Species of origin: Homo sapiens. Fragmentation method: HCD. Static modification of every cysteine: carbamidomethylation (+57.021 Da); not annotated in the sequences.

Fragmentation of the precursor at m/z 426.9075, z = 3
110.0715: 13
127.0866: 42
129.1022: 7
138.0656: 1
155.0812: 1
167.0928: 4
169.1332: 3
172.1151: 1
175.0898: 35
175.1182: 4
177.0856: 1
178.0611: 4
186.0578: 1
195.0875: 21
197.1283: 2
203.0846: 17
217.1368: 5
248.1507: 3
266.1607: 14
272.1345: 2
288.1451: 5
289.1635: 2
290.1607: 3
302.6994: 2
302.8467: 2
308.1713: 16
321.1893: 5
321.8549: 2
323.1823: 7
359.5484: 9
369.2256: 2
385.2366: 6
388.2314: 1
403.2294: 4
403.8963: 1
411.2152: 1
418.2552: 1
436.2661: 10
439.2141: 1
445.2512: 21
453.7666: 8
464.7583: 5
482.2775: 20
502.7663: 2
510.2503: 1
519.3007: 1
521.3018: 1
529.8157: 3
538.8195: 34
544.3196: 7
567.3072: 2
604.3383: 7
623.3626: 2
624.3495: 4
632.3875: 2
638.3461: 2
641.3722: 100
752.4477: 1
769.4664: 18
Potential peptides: {"AMLGHKPVGVNR": "99%"}
Modifications: none
Species: Homo sapiens
Peaks accounted for: y6 = 641.3722, a2 = 175.0898, y10++ = 538.8195, y4 = 445.2512, internal GH = 195.0875, y9++ = 482.2775, y7 = 769.4664, b2 = 203.0846, internal LGH = 308.1713, internal HK = 266.1607, imm. H = 110.0715, internal LGHK = 436.2661, y10+++ = 359.5484, y8++ = 453.7666, internal GHK = 323.1823, y5 = 544.3196, y11++ = 604.3383, y7++ = 385.2366, y6++ = 321.1893, internal GH-CO = 167.0928, y6-NH3 = 624.3495, y1 = 175.1182, y11+++ = 403.2294, internal PV-CO = 169.1332, y2 = 289.1635, y2-NH3 = 272.1345, b6 = 638.3461, y9+++ = 321.8549, internal PV = 197.1283, y3 = 388.2314, y7-NH3 = 752.4477, internal MLGH = 439.2141, b5 = 510.2503